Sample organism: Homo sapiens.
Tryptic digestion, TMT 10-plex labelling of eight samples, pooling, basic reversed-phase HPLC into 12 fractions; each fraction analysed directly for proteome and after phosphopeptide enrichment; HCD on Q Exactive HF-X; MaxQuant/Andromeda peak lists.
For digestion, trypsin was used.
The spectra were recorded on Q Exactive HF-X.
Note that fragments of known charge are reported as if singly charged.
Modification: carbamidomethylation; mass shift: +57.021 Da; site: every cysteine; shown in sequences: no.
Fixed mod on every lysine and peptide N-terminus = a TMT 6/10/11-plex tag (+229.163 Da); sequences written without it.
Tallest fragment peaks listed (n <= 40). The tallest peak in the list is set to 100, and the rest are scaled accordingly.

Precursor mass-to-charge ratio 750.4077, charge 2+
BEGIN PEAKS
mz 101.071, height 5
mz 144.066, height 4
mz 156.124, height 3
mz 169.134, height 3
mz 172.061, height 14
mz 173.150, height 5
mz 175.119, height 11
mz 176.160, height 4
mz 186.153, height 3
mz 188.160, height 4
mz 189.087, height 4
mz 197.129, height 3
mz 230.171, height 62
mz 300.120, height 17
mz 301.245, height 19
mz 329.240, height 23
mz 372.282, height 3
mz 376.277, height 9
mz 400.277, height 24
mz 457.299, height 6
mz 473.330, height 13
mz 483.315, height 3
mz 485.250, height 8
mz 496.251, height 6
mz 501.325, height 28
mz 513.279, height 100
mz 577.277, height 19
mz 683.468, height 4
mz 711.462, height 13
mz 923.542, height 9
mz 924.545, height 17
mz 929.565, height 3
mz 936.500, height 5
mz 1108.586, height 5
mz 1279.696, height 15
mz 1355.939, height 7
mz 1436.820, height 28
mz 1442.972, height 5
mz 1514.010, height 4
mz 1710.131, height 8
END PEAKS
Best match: VATPLPDPM[Oxidation]ASR (99%)
Formula: C62[13C]4H111N16[15N]O20S; Error: -0.5 ppm; Intensity explained: 63%; Organism: Homo sapiens; Precursor neutral mass: 1498.801 Da; Stretches of unproven order: P4-L5, P6-D7, P8-S11
Explained peaks:
BEGIN PEAKS
mz 101.071, height 5, label unknown
mz 144.066, height 4, label unknown
mz 156.124, height 3, label unknown
mz 169.134, height 3, label unknown
mz 172.061, height 14, label unknown
mz 173.150, height 5, label unknown
mz 175.119, height 11, label y(1)+
mz 176.160, height 4, label unknown
mz 186.153, height 3, label unknown
mz 188.160, height 4, label unknown
mz 189.087, height 4, label unknown
mz 197.129, height 3, label unknown
mz 230.171, height 62, label whole tag
mz 300.120, height 17, label unknown
mz 301.245, height 19, label a(1)+
mz 329.240, height 23, label b(1)+
mz 372.282, height 3, label a(2)+
mz 376.277, height 9, label unknown
mz 400.277, height 24, label b(2)+
mz 457.299, height 6, label unknown
mz 473.330, height 13, label a(3)+
mz 483.315, height 3, label b(3)-H2O+
mz 485.250, height 8, label unknown
mz 496.251, height 6, label unknown
mz 501.325, height 28, label b(3)+
mz 513.279, height 100, label y(5)-CH4SO+
mz 577.277, height 19, label y(5)+
mz 683.468, height 4, label a(5)+
mz 711.462, height 13, label b(5)+
mz 923.542, height 9, label b(7)+
mz 924.545, height 17, label unknown
mz 929.565, height 3, label unknown
mz 936.500, height 5, label unknown
mz 1108.586, height 5, label unknown
mz 1279.696, height 15, label unknown
mz 1355.939, height 7, label unknown
mz 1436.820, height 28, label unknown
mz 1442.972, height 5, label unknown
mz 1514.010, height 4, label unknown
mz 1710.131, height 8, label unknown
END PEAKS